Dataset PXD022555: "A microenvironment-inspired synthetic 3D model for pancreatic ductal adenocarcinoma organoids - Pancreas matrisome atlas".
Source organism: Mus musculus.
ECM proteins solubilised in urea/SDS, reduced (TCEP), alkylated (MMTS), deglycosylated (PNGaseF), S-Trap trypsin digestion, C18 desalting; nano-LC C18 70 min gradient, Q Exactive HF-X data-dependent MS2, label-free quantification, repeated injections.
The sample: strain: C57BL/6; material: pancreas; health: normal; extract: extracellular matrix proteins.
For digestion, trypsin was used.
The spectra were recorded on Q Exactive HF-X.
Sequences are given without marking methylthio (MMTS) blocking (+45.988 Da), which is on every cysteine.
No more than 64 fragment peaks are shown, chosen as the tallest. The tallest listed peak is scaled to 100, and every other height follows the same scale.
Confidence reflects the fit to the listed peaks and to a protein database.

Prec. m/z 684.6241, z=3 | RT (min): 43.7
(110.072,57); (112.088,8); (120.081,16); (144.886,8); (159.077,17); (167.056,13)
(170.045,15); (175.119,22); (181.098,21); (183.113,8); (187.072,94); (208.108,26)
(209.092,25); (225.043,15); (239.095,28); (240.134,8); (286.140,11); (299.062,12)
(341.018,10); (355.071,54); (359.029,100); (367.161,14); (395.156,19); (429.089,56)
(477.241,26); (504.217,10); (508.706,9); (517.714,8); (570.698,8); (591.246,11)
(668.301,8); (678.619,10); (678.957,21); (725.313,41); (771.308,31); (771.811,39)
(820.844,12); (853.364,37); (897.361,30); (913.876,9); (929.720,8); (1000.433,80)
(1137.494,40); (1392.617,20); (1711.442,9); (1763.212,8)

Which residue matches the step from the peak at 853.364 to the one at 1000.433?
Between the peaks lies a gap of 147.069, matching phenylalanine (F), for which the residue mass is 147.068.

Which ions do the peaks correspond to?
175.12 [y1 +R], 477.24 [y4 +STN], 725.31 [y6 +CV], 853.36 [y7 +Q], 1000.43 [y8 +F], 1137.49 [y9 +H], 668.30 [y11^2+ +PT], 1392.62 [y12 +G], 771.31 [y13^2+ +C], 820.84 [y14^2+ +V], 913.88 [y16^2+ +GE], 208.11 [b2-H2O], 209.09 [b2-NH3], 395.16 [b4-NH3], 897.36 [b9-H2O], 517.71 [b10-H2O^2+], 591.25 [b11-H2O^2+], 678.62 [p-H2O^3+], 159.08 [internal-GE-CO], 187.07 [internal-GE], 286.14 [internal-GEV], 110.07 [imm H], 112.09 [imm R-NH3], 120.08 [imm F], 678.96 [p-H2O^3+ 13C], 771.81 [y13^2+ 13C]

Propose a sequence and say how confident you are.
#1 QPGEVCGPTHFQCVSTNR (very strong, 99%)

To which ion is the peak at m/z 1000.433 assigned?
m/z 1000.433 represents y8, namely the last 8 residues (FQCVSTNR), charge 1+.